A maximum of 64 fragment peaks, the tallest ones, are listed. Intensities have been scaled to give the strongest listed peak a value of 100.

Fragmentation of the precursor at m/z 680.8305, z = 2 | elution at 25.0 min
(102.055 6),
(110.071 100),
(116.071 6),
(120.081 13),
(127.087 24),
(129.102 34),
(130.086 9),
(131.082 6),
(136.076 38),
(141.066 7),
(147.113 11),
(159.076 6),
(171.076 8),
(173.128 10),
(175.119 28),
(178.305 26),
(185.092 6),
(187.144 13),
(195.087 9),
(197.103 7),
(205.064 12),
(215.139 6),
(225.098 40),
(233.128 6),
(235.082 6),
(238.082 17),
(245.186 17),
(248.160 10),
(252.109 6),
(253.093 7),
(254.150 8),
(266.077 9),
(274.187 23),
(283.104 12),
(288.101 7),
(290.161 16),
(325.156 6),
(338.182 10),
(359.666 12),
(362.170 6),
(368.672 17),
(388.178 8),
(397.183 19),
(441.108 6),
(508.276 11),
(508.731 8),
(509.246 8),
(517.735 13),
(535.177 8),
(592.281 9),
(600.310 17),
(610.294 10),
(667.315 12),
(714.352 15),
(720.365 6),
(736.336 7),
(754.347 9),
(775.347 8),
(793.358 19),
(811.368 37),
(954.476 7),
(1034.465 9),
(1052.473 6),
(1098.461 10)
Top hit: HSLGGGTGSGM[Oxidation]GTLL
Assignment confidence: 0.99
Not ruled out: none
Modifications: oxidation on M11 | Theoretical neutral mass: 1359.6453 Da | Explained intensity: 39% | Bonds covered: 8 of 14
Assignments:
- y2, 245.19
- b2, 225.10
- b3, 338.18
- b6, 509.25
- b7, 610.29
- b8, 667.32
- b9, 754.35
- b10, 811.37
- b7-H2O, 592.28
- b8-H2O^2, 325.16
- b9-H2O, 736.34
- b9-H2O^2, 368.67
- b10-H2O, 793.36
- b10-H2O^2, 397.18
- b13-CH4SO, 1052.47
- b13-H2O, 1098.46
- a2, 197.10
- imm. H, 110.07

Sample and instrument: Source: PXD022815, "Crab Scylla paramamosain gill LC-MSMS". The sample was taken from Scylla paramamosain. Protease: trypsin. Fragmentation was carried out by HCD, with Orbitrap Fusion Lumos as the instrument.